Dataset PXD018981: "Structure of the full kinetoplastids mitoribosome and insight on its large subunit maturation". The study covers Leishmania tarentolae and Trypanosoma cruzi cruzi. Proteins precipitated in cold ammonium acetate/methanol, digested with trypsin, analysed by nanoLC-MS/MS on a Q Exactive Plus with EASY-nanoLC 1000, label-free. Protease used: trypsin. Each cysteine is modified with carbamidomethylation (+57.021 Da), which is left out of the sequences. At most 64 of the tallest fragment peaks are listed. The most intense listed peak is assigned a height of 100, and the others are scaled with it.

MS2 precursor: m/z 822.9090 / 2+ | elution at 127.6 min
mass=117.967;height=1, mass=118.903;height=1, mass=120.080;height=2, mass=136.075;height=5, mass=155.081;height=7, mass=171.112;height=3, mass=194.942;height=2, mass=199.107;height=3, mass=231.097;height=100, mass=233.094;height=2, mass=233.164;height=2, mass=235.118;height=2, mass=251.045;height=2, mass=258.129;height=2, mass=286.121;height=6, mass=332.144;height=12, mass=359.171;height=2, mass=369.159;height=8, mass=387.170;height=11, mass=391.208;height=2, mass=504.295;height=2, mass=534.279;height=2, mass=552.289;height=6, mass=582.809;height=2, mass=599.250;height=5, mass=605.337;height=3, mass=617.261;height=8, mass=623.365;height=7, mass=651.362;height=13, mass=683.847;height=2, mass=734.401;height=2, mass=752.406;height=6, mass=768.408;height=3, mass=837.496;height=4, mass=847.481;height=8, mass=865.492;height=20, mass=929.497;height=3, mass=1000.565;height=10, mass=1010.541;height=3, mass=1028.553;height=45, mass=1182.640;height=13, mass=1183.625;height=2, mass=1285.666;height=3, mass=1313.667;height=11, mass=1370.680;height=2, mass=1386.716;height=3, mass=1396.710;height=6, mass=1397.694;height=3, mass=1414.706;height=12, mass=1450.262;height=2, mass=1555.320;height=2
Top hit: FLGPHVTLYPGMTPD
Probability: 99%
Modified residues: none; Molecular formula: C77H113N17O21S; Calculated monoisotopic mass: 1643.8018 Da; Share of listed intensity explained: 89%
Explained peaks: imm(F) = 120.080; imm(Y) = 136.075; internal-GP = 155.081; internal-LG = 171.112; internal-TP = 199.107; y(2) = 231.097; internal-MT = 233.094; a(2) = 233.164; internal-PH = 235.118; internal-PGM = 286.121; y(3) = 332.144; internal-PGMT = 387.170; internal-GPHV = 391.208; b(5)-H2O = 534.279; b(5) = 552.289; b(11)-H2O++ = 582.809; y(6)-H2O = 599.250; y(6) = 617.261; a(6) = 623.365; b(6) = 651.362; b(7)-H2O = 734.401; b(7) = 752.406; a(8) = 837.496; b(8)-H2O = 847.481; b(8) = 865.492; a(9) = 1000.565; b(9)-H2O = 1010.541; b(9) = 1028.553; b(11) = 1182.640; a(12) = 1285.666; b(12) = 1313.667; a(13) = 1386.716; b(13)-H2O = 1396.710; b(13) = 1414.706